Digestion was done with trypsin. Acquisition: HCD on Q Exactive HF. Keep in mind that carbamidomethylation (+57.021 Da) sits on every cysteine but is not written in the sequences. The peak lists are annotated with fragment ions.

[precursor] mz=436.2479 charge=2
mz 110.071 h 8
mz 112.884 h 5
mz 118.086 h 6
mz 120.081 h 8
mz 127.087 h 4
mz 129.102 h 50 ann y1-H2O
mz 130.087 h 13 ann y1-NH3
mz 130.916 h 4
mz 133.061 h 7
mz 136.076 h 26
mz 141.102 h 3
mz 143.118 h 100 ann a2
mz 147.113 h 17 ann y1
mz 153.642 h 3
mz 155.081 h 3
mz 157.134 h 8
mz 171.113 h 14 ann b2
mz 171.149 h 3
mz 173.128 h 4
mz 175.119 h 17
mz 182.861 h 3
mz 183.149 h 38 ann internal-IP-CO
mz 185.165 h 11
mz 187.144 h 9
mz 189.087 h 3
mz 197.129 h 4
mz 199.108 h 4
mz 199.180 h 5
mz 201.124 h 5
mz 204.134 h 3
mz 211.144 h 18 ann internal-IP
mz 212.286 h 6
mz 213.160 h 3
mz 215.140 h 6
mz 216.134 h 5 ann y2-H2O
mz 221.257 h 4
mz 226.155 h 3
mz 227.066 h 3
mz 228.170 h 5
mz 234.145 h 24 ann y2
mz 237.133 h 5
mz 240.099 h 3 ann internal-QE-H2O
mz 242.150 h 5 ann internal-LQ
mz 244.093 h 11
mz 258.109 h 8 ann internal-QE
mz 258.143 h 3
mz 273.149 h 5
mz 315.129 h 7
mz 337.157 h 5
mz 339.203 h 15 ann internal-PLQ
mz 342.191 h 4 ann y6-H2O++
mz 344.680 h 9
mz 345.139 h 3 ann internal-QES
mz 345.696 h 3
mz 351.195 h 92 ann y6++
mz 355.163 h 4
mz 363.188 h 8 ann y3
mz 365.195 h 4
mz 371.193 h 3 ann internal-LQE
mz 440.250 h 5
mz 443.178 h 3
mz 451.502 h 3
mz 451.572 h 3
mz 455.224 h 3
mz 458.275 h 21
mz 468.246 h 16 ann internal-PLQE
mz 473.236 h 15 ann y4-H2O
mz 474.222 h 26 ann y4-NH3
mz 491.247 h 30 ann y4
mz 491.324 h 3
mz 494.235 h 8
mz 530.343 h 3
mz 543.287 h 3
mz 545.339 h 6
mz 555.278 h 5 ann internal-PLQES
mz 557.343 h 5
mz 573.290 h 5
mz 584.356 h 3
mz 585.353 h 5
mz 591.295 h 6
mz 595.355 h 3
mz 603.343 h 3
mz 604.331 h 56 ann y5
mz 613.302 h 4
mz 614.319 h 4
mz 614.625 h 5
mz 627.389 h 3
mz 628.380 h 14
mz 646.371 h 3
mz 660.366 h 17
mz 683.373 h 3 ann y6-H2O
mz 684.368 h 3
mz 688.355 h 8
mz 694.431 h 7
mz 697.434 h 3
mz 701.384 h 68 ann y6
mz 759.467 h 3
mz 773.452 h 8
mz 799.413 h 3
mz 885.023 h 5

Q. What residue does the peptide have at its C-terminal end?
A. K, that is, lysine.

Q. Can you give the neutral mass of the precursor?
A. With 1.00728 as the proton mass, (m/z − 1.00728) × 2 = 870.481 Da.

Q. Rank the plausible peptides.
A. GIPLQESK
Posterior probability: 99%

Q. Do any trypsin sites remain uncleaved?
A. Missed cleavages: none.

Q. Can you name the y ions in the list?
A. y1, y2, y3, y4, y5 and y6.